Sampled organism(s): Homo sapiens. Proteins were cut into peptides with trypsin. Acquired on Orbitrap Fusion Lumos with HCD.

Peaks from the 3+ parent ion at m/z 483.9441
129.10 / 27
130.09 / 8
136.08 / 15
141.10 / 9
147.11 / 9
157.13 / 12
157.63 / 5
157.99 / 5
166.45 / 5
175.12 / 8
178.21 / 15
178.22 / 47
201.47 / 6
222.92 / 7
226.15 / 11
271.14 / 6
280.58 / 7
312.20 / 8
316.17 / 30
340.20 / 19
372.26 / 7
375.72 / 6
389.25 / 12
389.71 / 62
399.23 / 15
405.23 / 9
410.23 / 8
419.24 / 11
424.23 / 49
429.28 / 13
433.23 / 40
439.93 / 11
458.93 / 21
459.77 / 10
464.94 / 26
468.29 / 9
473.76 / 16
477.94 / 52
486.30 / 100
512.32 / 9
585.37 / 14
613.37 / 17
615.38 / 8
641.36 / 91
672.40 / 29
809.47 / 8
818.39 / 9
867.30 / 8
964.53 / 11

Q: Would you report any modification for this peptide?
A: Yes, a diglycine remnant of ubiquitin on K10.

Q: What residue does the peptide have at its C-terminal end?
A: Lysine, written K.

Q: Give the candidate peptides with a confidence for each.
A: RLEIEHSVPK[+114.0429]K
Match confidence: 0.99

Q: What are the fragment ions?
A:
  129.10 y1-H2O
  130.09 y1-NH3
  147.11 y1
  312.20 internal-PK[+114.0429]-CO
  340.20 internal-PK[+114.0429]
  389.25 y2
  389.71 b6^2+
  399.23 b3
  405.23 y6^2+
  424.23 b7-H2O^2+
  433.23 b7^2+
  468.29 y3-H2O
  473.76 b8-H2O^2+
  477.94 parent-H2O^3+
  486.30 y3
  512.32 b4
  585.37 y4
  613.37 a5
  641.36 b5
  672.40 y5
  809.47 y6
  964.53 b8

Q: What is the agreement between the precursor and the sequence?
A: Expected m/z 483.9439; deviation +0.4 ppm.